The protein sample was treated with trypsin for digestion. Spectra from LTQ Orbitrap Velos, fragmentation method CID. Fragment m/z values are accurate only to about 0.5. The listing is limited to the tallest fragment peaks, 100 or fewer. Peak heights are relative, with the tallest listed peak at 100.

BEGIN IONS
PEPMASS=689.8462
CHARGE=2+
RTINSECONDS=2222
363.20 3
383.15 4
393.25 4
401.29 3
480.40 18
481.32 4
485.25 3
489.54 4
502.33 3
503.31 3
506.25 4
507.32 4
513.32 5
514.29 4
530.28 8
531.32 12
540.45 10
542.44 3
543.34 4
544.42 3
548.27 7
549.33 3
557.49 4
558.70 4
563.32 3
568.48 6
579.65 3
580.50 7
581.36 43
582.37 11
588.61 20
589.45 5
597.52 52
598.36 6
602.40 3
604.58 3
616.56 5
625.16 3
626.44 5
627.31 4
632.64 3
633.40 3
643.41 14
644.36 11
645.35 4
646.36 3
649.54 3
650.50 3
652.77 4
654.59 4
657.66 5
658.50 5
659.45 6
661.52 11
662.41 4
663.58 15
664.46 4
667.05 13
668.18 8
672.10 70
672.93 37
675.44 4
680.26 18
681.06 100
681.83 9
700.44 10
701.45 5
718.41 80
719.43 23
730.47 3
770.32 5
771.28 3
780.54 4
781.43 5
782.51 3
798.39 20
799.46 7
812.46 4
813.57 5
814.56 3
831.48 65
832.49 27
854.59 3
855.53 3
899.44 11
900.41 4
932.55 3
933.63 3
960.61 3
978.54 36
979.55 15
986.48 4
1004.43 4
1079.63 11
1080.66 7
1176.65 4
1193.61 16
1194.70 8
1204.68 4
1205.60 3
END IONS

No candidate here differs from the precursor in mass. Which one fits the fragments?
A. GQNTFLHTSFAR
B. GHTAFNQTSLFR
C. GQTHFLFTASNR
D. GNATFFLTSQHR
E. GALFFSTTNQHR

Candidate A. How many b and y ions match? 19 for A, 5 for B, 9 for C, 5 for D and 3 for E.

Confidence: very strong, 99%
Ions assigned: 393.25 [y3 +FAR]; 480.40 [y4 +S]; 581.36 [y5 +T]; 718.41 [y6 +H]; 831.48 [y7 +L]; 978.54 [y8 +F]; 1079.63 [y9 +T]; 540.45 [y9^2]; 1193.61 [y10 +N]; 597.52 [y10^2]; 401.29 [b4]; 548.27 [b5 +F]; 798.39 [b7 +LH]; 899.44 [b8 +T]; 986.48 [b9 +S]; 1204.68 [b11 +FA]; 563.32 [y5-H2O]; 700.44 [y6-H2O]; 813.57 [y7-H2O]; 960.61 [y8-H2O]; 383.15 [b4-H2O]; 530.28 [b5-H2O]; 643.41 [b6-H2O]; 781.43 [b7-NH3]; 531.32 [b5-NH3 or y9-H2O^2]; 661.52 [y11^2 or b6]; 681.06 [prec-H2O^2]; 481.32 [y4 13C]; 549.33 [b5 13C]; 582.37 [y5 13C]; 719.43 [y6 13C]; 782.51 [b7-NH3 13C]; 799.46 [b7 13C]; 814.56 [y7-H2O 13C]; 832.49 [y7 13C]; 900.41 [b8 13C]; 979.55 [y8 13C]; 1080.66 [y9 13C]; 1194.70 [y10 13C]; 1205.60 [b11 13C]